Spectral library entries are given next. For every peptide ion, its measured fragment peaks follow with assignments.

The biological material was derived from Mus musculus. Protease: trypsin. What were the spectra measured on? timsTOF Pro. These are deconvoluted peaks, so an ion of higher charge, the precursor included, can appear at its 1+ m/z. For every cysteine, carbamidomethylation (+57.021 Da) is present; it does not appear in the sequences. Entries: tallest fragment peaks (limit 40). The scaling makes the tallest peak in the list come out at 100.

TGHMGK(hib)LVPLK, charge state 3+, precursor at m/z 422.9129
211.142 3 internal-PL
260.198 5 y2+
326.665 6
331.657 3
340.664 4 b6-H2O++
357.248 74 y3+
392.215 11
394.570 6
406.209 25 b7++
406.724 5
416.908 6 precursor-H2O+++
456.319 41 y4+
484.201 4 b5+
501.223 25
556.341 3
565.824 6
569.403 29 y5+
571.299 4
594.268 3
597.278 6
653.344 4
670.335 9 a6+
672.328 4
680.317 14 b6-H2O+
698.330 90 b6+
707.469 3
783.415 8 a7+
785.425 5
793.405 32 b7-H2O+
795.409 5
809.437 4
811.414 100 b7+
840.560 3 y7+
910.482 15 b8+
911.473 4
1069.284 4
1108.677 5
1148.667 10 y10-NH3+
1165.683 39 y10+
1267.730 27
Assignment confidence: 90%

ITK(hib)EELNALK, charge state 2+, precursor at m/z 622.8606
296.200 2
326.193 1
331.232 2 y3+
411.258 2 b3-H2O+
429.273 2 b3+
478.781 1
510.291 1
531.774 1
543.326 1
558.313 2 b4+
579.807 1
614.817 1
624.823 1
659.357 1
686.386 1
687.404 5 y6+
688.355 1
708.344 1
729.006 1
747.415 1
749.402 1
782.436 2 b6-H2O+
814.456 1
816.448 17 y7+
887.490 1
902.027 1
916.476 2
986.516 2
1018.569 2
1019.559 1
1030.576 23 y8+
1131.625 20 y9+
1132.644 2
1142.629 1
1226.704 12
1243.506 4
1243.625 4
1244.706 100 precursor+
Assignment confidence: 90%

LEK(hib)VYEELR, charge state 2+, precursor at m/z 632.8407
349.161 2
417.245 1 y3+
457.264 5 b3+
462.242 2
556.334 2 b4+
561.311 2
702.447 1
703.451 2
709.349 12 y5+
801.518 5
808.417 8 y6+
915.609 3
937.468 2
1022.551 15 y7+
1091.574 1
1152.598 2
1245.751 3
1246.669 2
1263.760 100
1264.677 48 precursor+
Assignment confidence: 90%